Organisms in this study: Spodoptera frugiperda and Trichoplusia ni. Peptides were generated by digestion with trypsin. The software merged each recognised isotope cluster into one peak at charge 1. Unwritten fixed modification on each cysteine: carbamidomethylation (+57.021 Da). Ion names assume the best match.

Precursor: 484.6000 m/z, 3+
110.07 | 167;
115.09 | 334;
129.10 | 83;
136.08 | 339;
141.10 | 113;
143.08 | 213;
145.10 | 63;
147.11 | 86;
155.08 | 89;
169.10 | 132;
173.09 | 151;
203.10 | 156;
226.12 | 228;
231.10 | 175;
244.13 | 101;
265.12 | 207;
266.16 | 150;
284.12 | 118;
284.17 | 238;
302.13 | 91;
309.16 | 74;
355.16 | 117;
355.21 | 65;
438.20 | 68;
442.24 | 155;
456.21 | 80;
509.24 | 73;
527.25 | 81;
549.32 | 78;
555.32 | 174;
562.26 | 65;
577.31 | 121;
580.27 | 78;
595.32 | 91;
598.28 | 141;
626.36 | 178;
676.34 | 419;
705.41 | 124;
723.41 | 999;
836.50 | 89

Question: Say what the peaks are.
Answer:
147.11	y1 +K
284.17	y2 +H
355.21	y3 +A
442.24	y4 +S
555.32	y5 +L
626.36	y6 +A
723.41	y7 +P
836.50	y8 +L
143.08	b2 +AA
244.13	b3 +T
129.10	y1-H2O
266.16	y2-H2O
705.41	y7-H2O
226.12	b3-H2O
355.16	b4-H2O
527.25	b6-H2O
598.28	b7-H2O
115.09	a2
141.10	internal-PA-CO
145.10	internal-AT-CO
155.08	internal-AT-H2O
169.10	internal-PA
173.09	internal-AT
203.10	internal-TE-CO
231.10	internal-TE
284.12	internal-ATE-H2O
302.13	internal-ATE
577.31	internal-PALSAH
110.07	imm. H

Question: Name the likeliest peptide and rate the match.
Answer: AATEATALPALSAHK
Conf.: 0.99

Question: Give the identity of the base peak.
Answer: m/z 723.41 is assigned as y7, that is, the last 7 residues (PALSAHK), charge 1+.

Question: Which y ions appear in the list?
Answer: y1, y2, y3, y4, y5, y6, y7 and y8.